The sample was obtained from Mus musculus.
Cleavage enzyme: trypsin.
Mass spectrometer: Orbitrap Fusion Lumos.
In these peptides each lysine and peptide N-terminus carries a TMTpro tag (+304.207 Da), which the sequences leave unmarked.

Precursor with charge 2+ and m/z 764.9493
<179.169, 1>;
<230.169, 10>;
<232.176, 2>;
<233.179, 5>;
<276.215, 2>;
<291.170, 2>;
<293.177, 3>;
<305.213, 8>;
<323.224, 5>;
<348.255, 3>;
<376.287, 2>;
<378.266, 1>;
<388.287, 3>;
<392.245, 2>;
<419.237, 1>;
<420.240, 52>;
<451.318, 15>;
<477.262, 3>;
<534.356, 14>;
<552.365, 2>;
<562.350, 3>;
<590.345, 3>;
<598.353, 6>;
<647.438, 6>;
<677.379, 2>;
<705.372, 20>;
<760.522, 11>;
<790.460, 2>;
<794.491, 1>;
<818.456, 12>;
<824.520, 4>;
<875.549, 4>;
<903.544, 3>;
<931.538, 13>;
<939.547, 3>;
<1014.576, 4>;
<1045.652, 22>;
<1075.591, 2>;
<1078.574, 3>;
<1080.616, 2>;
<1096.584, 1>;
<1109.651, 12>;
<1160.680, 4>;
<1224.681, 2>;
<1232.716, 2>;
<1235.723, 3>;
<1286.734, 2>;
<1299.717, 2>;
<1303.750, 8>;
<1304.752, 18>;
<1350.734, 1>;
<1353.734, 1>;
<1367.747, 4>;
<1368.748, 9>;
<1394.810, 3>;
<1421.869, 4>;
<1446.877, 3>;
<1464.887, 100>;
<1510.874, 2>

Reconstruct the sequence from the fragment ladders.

In neutral form, the 2+ precursor at m/z 764.9493 has a mass of 1527.884 Da.

y ions: C-terminus first, starting mass water plus a proton (19.018):
y1 451.318: +432.300 = K(+304.21)
y2 598.353: +147.035 = M(+15.99)
y4 824.520: +226.167 = maybe L/I + L/I
y5 939.547: +115.027 = D
y7 1109.651: +170.104 = a gap that could be A + V, or G + L/I
Subtract the last y ion from the whole peptide (MH+): 419.24 = maybe D, after taking off the terminal +304.21

b ladder as read from the N-terminus, with a proton (1.007) as the base:
b1 420.240: +419.233 = maybe D, after taking off the terminal +304.21
b2 477.262: +57.022 = G
b3 590.345: +113.083 = L/I
b4 705.372: +115.027 = D
b5 818.456: +113.084 = L/I
b6 931.538: +113.082 = L/I
b7 1078.574: +147.036 = M(+15.99)
From the last b ion to the whole peptide (MH+ - H2O): 432.31 = K(+304.21)

That gives (419.233 Da)GLDLLM[Oxidation]K; these steps do not settle the rest. Mass does not tell L from I, so L stands for either.

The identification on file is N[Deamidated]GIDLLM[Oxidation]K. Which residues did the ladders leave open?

419.233 = [TMTpro]-N[Deamidated] (calculated 419.234)
Peptide mass: 1527.883 Da (calculated).

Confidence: 0.99
Fragment annotation: 420.240 (b1), 1045.652 (y7-CH4SO), 705.372 (b4), 451.318 (y1), 534.356 (y2-CH4SO), 931.538 (b6), 1109.651 (y7), 818.456 (b5), 760.522 (y4-CH4SO), 305.213 (tag ion), 647.438 (y3-CH4SO), 598.353 (y2), 1014.576 (b7-CH4SO), 875.549 (y5-CH4SO), 824.520 (y4), 590.345 (b3), 562.350 (a3), 903.544 (a6), 477.262 (b2), 939.547 (y5), 1078.574 (b7), 392.245 (a1), 790.460 (a5), 677.379 (a4)